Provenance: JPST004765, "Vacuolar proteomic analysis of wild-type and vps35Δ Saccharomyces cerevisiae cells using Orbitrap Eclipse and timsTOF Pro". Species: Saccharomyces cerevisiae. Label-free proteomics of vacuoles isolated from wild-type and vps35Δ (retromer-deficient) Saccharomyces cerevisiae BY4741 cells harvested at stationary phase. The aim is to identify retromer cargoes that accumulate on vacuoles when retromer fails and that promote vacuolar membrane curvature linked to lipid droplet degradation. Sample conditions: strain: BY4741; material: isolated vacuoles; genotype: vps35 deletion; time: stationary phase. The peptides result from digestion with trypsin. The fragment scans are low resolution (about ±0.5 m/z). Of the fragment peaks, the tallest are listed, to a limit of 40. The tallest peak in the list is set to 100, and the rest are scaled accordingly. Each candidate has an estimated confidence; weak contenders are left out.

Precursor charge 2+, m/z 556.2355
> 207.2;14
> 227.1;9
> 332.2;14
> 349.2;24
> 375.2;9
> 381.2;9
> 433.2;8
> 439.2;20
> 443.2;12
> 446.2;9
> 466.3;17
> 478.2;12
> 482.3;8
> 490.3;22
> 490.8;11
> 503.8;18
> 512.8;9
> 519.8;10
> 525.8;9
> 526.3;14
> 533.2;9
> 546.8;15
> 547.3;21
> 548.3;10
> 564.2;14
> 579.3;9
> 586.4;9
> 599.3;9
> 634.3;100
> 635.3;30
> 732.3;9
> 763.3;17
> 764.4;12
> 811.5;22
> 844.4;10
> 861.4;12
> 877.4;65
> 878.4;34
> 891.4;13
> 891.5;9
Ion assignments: y4+ 490.3 | y6+ 634.3 | y7+ 763.3 | y8+ 877.4 | y8++ 439.2 | y9++ 512.8 | b3+ 349.2 | b4+ 478.2 | b3-NH3+ 332.2 | a2+ 207.2 | y6+ M+1 635.3 | y8+ M+1 878.4
Ranking:
#1 SFNESGNDNK, probability 99%
PTMs: none; Formula: C44H66N14O20; Explained intensity: 52%; Backbone bonds with an ion: 5 of 9; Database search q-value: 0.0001; Protein: UDP-galactose transporter homolog 1 (HUT1, Q12520); Protein positions: 163-172; Taxon: Saccharomyces cerevisiae; Precursor neutral mass: 1110.456 Da; Order not fixed by the main ion series: S5-G6, N7-K10